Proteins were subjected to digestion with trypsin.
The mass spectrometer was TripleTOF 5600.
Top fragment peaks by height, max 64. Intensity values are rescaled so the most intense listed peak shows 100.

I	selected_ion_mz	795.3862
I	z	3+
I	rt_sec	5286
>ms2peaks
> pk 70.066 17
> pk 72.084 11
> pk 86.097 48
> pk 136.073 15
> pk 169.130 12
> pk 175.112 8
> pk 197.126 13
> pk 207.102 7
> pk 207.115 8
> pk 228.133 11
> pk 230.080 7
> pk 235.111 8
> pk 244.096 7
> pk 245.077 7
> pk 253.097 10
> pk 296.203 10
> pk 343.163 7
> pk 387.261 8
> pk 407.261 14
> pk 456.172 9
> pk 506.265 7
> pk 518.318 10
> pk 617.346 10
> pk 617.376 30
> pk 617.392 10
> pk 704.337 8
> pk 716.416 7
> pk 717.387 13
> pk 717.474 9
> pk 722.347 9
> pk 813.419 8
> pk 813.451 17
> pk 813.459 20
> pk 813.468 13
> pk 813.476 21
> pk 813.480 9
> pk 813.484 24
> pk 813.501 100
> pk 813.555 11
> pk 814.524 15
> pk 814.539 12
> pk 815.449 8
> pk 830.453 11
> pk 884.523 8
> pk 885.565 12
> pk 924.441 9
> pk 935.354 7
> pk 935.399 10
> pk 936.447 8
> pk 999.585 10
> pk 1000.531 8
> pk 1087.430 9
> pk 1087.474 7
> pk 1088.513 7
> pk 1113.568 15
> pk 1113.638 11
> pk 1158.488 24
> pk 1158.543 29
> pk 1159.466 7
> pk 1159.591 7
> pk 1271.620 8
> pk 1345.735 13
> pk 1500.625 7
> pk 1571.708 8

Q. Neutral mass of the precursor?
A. M = (m/z − 1.00728) × 3 = 2383.137 Da.

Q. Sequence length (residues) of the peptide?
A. It contains 21 residues.

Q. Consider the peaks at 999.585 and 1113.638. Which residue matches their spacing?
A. The gap is 114.053, which matches asparagine (N), residue mass 114.043.

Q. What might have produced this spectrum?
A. AYDQLIHDMALNDAPVVMIVR
Probability: 0.99

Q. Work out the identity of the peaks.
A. [(70.07, "immonium P"), (86.10, "immonium L/I"), (136.07, "immonium Y"), (169.13, "internal PV-CO"), (175.11, "y1+"), (197.13, "internal PV"), (207.12, "a2+"), (228.13, "internal LN"), (230.08, "internal ND"), (235.11, "b2+"), (244.10, "internal DQ"), (253.10, "internal HD"), (343.16, "internal LND"), (387.26, "y3+"), (407.26, "y7++"), (518.32, "y4+"), (617.38, "y5+"), (704.34, "b6+"), (813.50, "y7+"), (884.52, "y8+"), (999.59, "y9+"), (1087.47, "b9+"), (1113.64, "y10+"), (1158.54, "b10+"), (1271.62, "b11+"), (1500.63, "b13+"), (1571.71, "b14+")]

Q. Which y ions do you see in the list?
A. y1, y3, y4, y5, y7, y8, y9 and y10.

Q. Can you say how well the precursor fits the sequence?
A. With a calculated m/z of 795.4082, the error comes to -27.7 ppm.

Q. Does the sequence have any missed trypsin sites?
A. None.

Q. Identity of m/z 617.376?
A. The ion y5+ gives the peak at m/z 617.376; it corresponds to the last 5 residues (VMIVR), charge 1+.